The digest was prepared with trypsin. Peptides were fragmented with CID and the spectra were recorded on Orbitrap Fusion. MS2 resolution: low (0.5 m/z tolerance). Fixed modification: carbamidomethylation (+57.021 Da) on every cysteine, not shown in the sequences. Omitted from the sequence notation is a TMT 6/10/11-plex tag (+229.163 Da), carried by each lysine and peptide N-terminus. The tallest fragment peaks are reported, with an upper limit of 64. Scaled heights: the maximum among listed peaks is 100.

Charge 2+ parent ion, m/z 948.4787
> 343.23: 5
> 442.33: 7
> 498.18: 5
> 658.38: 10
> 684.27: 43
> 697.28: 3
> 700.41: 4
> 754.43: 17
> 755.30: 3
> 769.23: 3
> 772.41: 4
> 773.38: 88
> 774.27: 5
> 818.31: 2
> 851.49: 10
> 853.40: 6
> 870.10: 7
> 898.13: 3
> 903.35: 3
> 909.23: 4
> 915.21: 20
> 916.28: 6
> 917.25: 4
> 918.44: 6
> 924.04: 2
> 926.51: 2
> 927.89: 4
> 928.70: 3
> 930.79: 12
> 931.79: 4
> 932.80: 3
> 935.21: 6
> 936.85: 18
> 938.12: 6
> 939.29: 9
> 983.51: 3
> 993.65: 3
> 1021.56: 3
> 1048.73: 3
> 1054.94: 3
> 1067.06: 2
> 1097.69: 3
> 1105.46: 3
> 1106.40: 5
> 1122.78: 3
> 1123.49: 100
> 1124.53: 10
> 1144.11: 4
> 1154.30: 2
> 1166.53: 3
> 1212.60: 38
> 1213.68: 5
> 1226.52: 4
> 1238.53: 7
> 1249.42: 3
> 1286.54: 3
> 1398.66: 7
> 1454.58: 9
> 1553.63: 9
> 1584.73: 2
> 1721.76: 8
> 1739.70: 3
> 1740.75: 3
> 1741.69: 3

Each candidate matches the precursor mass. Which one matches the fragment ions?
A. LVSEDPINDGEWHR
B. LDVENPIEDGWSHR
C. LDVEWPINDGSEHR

Answer: A

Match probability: 0.99
Annotated peaks:
| m/z | ion |
|---|---|
| 498.18 | y3 +WHR |
| 684.27 | y5 +GE |
| 1123.49 | y9 |
| 1238.53 | y10 +D |
| 1454.58 | y12 +SE |
| 1553.63 | y13 +V |
| 343.23 | b1 +L |
| 442.33 | b2 +V |
| 658.38 | b4 +SE |
| 773.38 | b5 +D |
| 983.51 | b7 +PI |
| 1097.69 | b8 +N |
| 1212.60 | b9 +D |
| 1398.66 | b11 +GE |
| 1584.73 | b12 +W |
| 1721.76 | b13 +H |
| 1105.46 | y9-18 |
| 1106.40 | y9-17 |
| 939.29 | p-18^2+ |
| 774.27 | b5 13C |
| 1124.53 | y9 13C |
| 1213.68 | b9 13C |